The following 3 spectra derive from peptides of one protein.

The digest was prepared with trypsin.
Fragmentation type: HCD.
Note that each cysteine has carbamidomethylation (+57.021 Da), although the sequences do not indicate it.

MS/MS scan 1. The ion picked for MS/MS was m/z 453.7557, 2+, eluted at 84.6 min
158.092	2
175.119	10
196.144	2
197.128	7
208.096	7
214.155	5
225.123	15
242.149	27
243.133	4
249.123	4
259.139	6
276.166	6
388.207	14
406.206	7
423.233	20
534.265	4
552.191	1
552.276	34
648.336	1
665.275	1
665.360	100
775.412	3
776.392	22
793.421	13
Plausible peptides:
* LQIEFTR	99%
What each peak is:
m/z 665.360: y(5)+
m/z 552.276: y(4)+
m/z 242.149: b(2)+
m/z 776.392: y(6)-NH3+
m/z 423.233: y(3)+
m/z 225.123: b(2)-NH3+
m/z 388.207: y(6)-H2O++
m/z 793.421: y(6)+
m/z 175.119: y(1)+
m/z 406.206: y(3)-NH3+
m/z 259.139: y(2)-NH3+
m/z 276.166: y(2)+
m/z 214.155: a(2)+
m/z 534.265: y(4)-H2O+
m/z 243.133: internal IE
m/z 249.123: internal FT
m/z 775.412: y(6)-H2O+
m/z 158.092: y(1)-NH3+
m/z 648.336: y(5)-NH3+

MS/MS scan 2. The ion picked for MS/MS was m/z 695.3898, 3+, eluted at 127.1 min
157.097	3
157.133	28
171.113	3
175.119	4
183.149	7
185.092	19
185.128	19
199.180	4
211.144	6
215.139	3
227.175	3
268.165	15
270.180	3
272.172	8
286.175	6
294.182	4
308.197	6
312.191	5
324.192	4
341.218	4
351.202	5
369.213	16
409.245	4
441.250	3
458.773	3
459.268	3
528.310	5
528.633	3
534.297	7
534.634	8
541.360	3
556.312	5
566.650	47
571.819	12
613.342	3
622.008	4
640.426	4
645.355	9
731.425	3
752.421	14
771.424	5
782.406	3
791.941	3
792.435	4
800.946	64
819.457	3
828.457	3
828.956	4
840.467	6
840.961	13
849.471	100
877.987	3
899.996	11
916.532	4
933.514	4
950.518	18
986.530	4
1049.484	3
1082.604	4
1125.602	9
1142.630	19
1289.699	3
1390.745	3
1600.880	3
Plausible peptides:
* ALTTPPLTFPEFEVLRPR	99%
What each peak is:
m/z 849.471: y(14)++
m/z 800.946: y(13)++
m/z 157.133: a(2)+
m/z 1142.630: y(9)+
m/z 185.128: b(2)+
m/z 950.518: y(16)++
m/z 369.213: b(4)-H2O+
m/z 268.165: b(3)-H2O+
m/z 752.421: y(12)++
m/z 840.961: y(14)-NH3++
m/z 571.819: y(9)++
m/z 899.996: y(15)++
m/z 1125.602: y(9)-NH3+
m/z 645.355: y(10)++
m/z 272.172: y(2)+
m/z 183.149: internal PL-CO
m/z 211.144: internal PL
m/z 840.467: y(14)-H2O++
m/z 308.197: internal PPL
m/z 286.175: b(3)+
m/z 556.312: internal PPLTF
m/z 312.191: internal PLT
m/z 916.532: y(7)+
m/z 409.245: internal TPPL
m/z 792.435: y(13)-NH3++
m/z 294.182: internal PLT-H2O
m/z 640.426: y(5)+
m/z 175.119: y(1)+
m/z 458.773: y(7)++
m/z 1390.745: y(11)+
m/z 215.139: internal LT
m/z 1289.699: y(10)+
m/z 1600.880: y(13)+
m/z 791.941: y(13)-H2O++
m/z 541.360: y(4)+

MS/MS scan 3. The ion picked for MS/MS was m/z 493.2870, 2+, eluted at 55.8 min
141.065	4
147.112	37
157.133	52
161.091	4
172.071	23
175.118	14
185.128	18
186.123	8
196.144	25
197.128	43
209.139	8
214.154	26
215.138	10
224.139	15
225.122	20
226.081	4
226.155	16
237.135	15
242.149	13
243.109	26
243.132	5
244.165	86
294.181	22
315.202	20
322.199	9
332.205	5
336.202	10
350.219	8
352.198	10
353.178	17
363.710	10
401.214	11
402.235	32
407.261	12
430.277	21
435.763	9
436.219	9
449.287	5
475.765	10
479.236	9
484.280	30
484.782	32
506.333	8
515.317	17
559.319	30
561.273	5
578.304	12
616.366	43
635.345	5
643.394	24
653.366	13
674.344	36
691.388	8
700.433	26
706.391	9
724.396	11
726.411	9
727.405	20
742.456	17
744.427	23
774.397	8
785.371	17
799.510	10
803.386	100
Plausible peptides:
* QLQTLSAPK	99%
What each peak is:
m/z 244.165: y(2)+
m/z 616.366: y(6)+
m/z 147.112: y(1)+
m/z 484.782: precursor-H2O++ 13C
m/z 402.235: y(4)+
m/z 484.280: precursor-H2O++
m/z 214.154: a(2)+
m/z 744.427: y(7)+
m/z 315.202: y(3)+
m/z 225.122: b(2)-NH3+
m/z 515.317: y(5)+
m/z 353.178: b(3)-NH3+
m/z 226.155: y(2)-H2O+
m/z 224.139: b(2)-H2O+
m/z 242.149: b(2)+
m/z 653.366: b(6)-H2O+
m/z 724.396: b(7)-H2O+
m/z 363.710: y(7)-H2O++
m/z 352.198: b(3)-H2O+
m/z 726.411: y(7)-H2O+

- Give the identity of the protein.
  Outer membrane protein beta-barrel domain-containing protein (Bd3226, Q6MID6, Bdellovibrio bacteriovorus).

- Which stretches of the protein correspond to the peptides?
  QLQTLSAPK (90-98), ALTTPPLTFPEFEVLRPR (121-138), LQIEFTR (171-177).

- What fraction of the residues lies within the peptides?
  Coverage by residue: 34 of 305 (11%).